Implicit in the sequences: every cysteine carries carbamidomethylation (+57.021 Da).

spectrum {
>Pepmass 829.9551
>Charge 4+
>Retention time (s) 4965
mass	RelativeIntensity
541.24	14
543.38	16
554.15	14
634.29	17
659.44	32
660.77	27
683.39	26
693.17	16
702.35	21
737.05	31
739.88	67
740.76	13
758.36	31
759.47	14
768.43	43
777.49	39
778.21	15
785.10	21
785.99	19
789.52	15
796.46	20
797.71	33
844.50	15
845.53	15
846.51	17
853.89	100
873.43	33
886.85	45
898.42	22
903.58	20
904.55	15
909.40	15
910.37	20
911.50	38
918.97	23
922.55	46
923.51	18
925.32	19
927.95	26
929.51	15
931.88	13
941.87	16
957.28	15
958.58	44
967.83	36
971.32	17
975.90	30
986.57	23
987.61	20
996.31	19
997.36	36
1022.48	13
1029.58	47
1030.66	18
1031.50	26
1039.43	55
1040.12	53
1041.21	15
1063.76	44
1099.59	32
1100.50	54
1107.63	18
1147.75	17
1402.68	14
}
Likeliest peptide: KTDELPQLVTLPHPNLHGPEILDVPSTVQK as its M+1 isotope
Estimated confidence: 0.90
Chemical formula: C149H243N39O46 | Theoretical neutral mass: 3314.7874 Da | Intensity explained: 36% | Protein match: Fibronectin (FN1, P02751) | Taxon: Homo sapiens | Stretches of unproven order: K1-T2, D3-L8, V9-L11, P12-H13, P14-H17, P19-E20, S26-K30
Assignments: [(659.44, "y(6)"), (737.05, "b(13)^2"), (739.88, "b(20)^3"), (758.36, "y(7)"), (759.47, "y(7) M+1"), (777.49, "b(21)^3"), (873.43, "y(8)"), (886.85, "b(24)^3"), (918.97, "b(25)^3"), (922.55, "y(17)^2"), (925.32, "b(8)"), (967.83, "b(17)^2"), (986.57, "y(9)"), (996.31, "b(18)^2"), (1029.58, "y(28)^3"), (1039.43, "y(19)^2"), (1099.59, "y(10)"), (1107.63, "b(10)-18")]

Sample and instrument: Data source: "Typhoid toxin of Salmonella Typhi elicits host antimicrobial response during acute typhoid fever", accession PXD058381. The sample originates from Homo sapiens. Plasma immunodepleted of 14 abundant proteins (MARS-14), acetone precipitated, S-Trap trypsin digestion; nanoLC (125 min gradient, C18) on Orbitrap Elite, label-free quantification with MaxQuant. Experimental condition: material: blood plasma, immunodepleted of 14 abundant proteins. The digestion used trypsin. The instrument in this experiment was LTQ Orbitrap Elite; ions were fragmented by CID. The fragment scans are low resolution (about ±0.5 m/z).